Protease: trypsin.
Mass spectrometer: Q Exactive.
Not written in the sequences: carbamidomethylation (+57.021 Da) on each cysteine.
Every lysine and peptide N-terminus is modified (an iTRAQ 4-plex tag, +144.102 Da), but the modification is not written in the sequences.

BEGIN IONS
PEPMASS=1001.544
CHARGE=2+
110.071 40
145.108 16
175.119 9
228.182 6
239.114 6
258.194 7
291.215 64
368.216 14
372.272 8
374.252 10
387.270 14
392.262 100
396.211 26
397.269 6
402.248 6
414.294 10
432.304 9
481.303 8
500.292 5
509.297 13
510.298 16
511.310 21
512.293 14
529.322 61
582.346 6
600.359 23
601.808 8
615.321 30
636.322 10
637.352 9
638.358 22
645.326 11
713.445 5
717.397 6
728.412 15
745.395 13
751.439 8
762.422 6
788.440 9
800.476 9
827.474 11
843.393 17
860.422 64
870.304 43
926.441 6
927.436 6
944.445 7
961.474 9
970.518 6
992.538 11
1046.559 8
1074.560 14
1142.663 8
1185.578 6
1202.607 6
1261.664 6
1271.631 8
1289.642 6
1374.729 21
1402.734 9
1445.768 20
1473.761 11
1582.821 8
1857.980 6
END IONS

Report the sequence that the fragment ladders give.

The 2+ precursor at m/z 1001.544 corresponds to a neutral mass of 2001.073 Da.

y ladder from the C-terminus, baseline water + proton = 19.018:
y1 291.215: +272.197 = K(+144.10)
y2 392.262: +101.047 = T
y4 600.359: +208.097 = a mass that would fit A + H
y5 713.445: +113.086 = L/I
y6 800.476: +87.031 = S
y ion 1142.663: +342.187 = a mass that would fit R + W
Delta mass, final y ion to intact peptide (MH+): 859.42 = a stretch of undetermined residues

From a start of one proton (1.007), the b ions read from the N-terminal end:
b1 258.194: +257.187 = L/I with the terminal +144.10
b2 414.294: +156.100 = R
b3 529.322: +115.028 = D
b5 745.395: +216.073 = a mass that would fit D + T, or E + S
b6 860.422: +115.027 = D
b7 961.474: +101.052 = T
b8 1074.560: +113.086 = L/I
b9 1202.607: +128.047 = Q
b10 1289.642: +87.035 = S
b11 1402.734: +113.092 = L/I
b12 1473.761: +71.027 = A
The last b ion falls 510.31 short of MH+ minus water, which corresponds to a stretch of undetermined residues

Across the two ladders, b 1473.761 to the complement of y 392.262: 137.06 = H

Partial sequence: LRD[gap 216.073]DTLQSLAHTK. Leu and Ile weigh the same, so both are written L.

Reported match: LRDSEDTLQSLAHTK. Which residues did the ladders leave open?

SE weighs 216.075, for the gap of 216.073.
The whole peptide comes to 2001.073 Da, against 2001.073 measured.

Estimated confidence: secure
Peak labels: y1 = 291.215 | y2 = 392.262 | y4 = 600.359 | y5 = 713.445 | y6 = 800.476 | y9 = 1142.663 | b1 = 258.194 | b2 = 414.294 | b3 = 529.322 | b5 = 745.395 | b6 = 860.422 | b7 = 961.474 | b8 = 1074.560 | b9 = 1202.607 | b9++ = 601.808 | b10 = 1289.642 | b10++ = 645.326 | b11 = 1402.734 | b12 = 1473.761 | y2-H2O = 374.252 | y4-H2O = 582.346 | b2-NH3 = 397.269 | b3-H2O = 511.310 | b3-NH3 = 512.293 | b6-NH3 = 843.393 | b7-NH3 = 944.445 | b9-NH3 = 1185.578 | b10-H2O = 1271.631 | b10-H2O++ = 636.322 | a5 = 717.397 | a8 = 1046.559 | a11 = 1374.729 | a12 = 1445.768 | parent-H2O++ = 992.538 | internal HT = 239.114 | immonium H = 110.071 | tag ion = 145.108